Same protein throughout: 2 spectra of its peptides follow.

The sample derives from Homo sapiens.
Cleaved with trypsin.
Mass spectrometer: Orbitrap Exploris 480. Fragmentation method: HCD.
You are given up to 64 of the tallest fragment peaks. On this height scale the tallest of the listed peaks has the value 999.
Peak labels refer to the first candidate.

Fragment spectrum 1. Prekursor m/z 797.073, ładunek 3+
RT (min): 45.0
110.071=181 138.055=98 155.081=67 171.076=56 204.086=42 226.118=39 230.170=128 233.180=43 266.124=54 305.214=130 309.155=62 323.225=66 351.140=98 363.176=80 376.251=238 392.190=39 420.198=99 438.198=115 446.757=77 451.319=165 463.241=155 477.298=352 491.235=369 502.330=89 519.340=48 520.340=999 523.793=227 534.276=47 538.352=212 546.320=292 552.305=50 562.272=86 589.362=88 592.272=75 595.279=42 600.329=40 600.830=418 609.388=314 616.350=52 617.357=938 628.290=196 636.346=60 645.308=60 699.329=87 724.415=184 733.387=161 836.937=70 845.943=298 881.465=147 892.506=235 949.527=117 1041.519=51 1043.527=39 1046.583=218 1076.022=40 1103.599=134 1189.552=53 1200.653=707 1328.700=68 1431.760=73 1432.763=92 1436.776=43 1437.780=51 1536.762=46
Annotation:
y1 +K[TMTpro] 451.319
y2 +S 538.352
y3 +A 609.388
y4 +D 724.415
y6 +PA 892.506
y6++ 446.757
y7 +G 949.527
y8 +P 1046.583
y8++ 523.793
y9 +G 1103.599
y9++ 552.305
y10 +P 1200.653
y10++ 600.830
y11++ +A 636.346
y12 +G 1328.700
y13++ +H 733.387
y15++ +PQ 845.943
y16++ +A 881.465
b1 +[TMTpro]-A 376.251
b2 +T 477.298
b3 +C[Trioxidation] 628.290
b4 +A 699.329
b9 1189.552
b9++ 595.279
y2-H2O 520.340
y15-H2O++ 836.937
PG internal 155.081
PQ internal 226.118
QH internal 266.124
PGPG internal 309.155
PQH internal 363.176
PQHG internal 420.198
PGPAD internal 438.198
PQHGA internal 491.235
imm. H 110.071
whole tag 305.214
First choice: [TMTpro]-ATC[Trioxidation]APQHGAPGPGPADASK[TMTpro]
Conf.: good
Lower-ranked matches: nothing close

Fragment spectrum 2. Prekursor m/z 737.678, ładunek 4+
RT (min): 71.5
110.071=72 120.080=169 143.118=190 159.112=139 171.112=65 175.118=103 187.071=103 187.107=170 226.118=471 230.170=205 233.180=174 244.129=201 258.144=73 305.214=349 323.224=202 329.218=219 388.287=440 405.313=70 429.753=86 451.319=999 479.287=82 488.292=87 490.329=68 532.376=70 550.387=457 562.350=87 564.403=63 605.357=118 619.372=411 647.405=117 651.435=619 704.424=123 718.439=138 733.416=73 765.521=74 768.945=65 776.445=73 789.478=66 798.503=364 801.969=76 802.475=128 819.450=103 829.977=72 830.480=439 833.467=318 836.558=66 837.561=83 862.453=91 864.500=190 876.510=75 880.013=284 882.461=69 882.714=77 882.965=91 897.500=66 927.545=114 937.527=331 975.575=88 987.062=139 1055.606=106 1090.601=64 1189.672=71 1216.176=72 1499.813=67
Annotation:
y1 +K[TMTpro] 451.319
y2 +V 550.387
y3 +T 651.435
y4 +F 798.503
y5 +E 927.545
y6 +Q 1055.606
y8++ +K[TMTpro]D 801.969
y9++ +G 830.480
y10++ +V 880.013
y11++ +D 937.527
y12++ +V 987.062
y13+++ +K[TMTpro] 802.475
y15+++ +GE 864.500
b2 +VS 187.107
b3 +G 244.129
b7 975.575
b7++ 488.292
b9 +VD 1189.672
y2-H2O 532.376
b3-H2O 226.118
b7-H2O++ 479.287
a2 159.112
precursor-NH3++++ 733.416
GL-CO internal 143.118
GL internal 171.112
GE internal 187.071
SGL internal 258.144
GK[TMTpro] internal 490.329
EK[TMTpro] internal 562.350
GK[TMTpro]D internal 605.357
GEK[TMTpro] internal 619.372
K[TMTpro]VD internal 647.405
DVGK[TMTpro] internal 704.424
GEK[TMTpro]V internal 718.439
EK[TMTpro]VD internal 776.445
imm. F 120.080
whole tag 305.214
First choice: VSGLGEK[TMTpro]VDVGK[TMTpro]DQEFTVK[TMTpro]
Conf.: firm
Lower-ranked matches: nothing close

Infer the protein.
Filamin-A (FLNA, P21333).